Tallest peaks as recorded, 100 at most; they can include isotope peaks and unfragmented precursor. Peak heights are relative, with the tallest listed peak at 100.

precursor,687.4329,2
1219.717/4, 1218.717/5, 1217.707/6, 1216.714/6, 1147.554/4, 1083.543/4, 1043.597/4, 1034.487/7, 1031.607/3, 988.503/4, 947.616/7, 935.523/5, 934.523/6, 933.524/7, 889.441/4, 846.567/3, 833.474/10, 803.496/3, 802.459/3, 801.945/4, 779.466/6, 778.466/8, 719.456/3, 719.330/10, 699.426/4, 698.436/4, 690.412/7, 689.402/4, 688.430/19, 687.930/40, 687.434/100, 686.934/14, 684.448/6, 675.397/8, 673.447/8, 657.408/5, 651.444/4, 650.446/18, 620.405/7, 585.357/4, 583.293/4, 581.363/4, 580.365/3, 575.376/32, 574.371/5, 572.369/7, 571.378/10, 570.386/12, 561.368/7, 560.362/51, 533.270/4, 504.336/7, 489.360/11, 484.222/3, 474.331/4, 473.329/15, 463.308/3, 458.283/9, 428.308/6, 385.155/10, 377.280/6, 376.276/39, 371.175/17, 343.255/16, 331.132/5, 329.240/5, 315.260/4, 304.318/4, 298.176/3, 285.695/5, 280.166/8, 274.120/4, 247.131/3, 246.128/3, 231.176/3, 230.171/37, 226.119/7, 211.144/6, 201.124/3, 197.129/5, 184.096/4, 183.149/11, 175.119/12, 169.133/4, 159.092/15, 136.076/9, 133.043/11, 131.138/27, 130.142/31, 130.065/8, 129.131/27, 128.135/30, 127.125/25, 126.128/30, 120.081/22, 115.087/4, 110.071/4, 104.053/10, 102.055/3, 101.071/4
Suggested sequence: (tmt)-LDLLWQK(tmt)
Confidence: 99%
Next best: none
PTMs: a TMT 6/10/11-plex tag on the N-terminus and a TMT 6/10/11-plex tag on K7 | Elemental formula: C60[13C]8H110N12[15N]2O15 | Intensity explained: 40% | Bonds covered: 6 of 6 | Protein's organism: Rattus norvegicus | Residues the ladder does not order: none
Explained peaks: immonium Q = 101.071, tag reporter = 126.128, tag reporter = 127.125, tag reporter = 128.135, tag reporter = 129.131, tag reporter = 130.142, tag reporter = 131.138, immonium W = 159.092, intact tag = 230.171, intact tag isotope = 231.176, a1+ = 315.260, b1+ = 343.255, y1+ = 376.276, y1+ isotope = 377.280, b2+ = 458.283, y2+ = 504.336, b4+ = 684.448, precursor++ = 687.434, y3+ = 690.412, y4+ = 803.496, y6+ = 1031.607
Likely co-fragmented peptide: (tmt)-LPPLPVTPGM(ox)EGAGVVVAVGEGVSDR (4+, m/z 687.88): y1+ = 175.119, y5+ = 533.270, b4+ = 650.446, y7+ = 719.330, b6+ = 846.567, y9+ = 889.441, b7+ = 947.616, y10+ = 988.503

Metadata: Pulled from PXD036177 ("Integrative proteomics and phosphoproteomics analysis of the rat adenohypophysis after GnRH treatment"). Sample source (organism): Rattus norvegicus. The protein sample was treated with trypsin for digestion. Note that the data were acquired on Q Exactive HF with HCD fragmentation.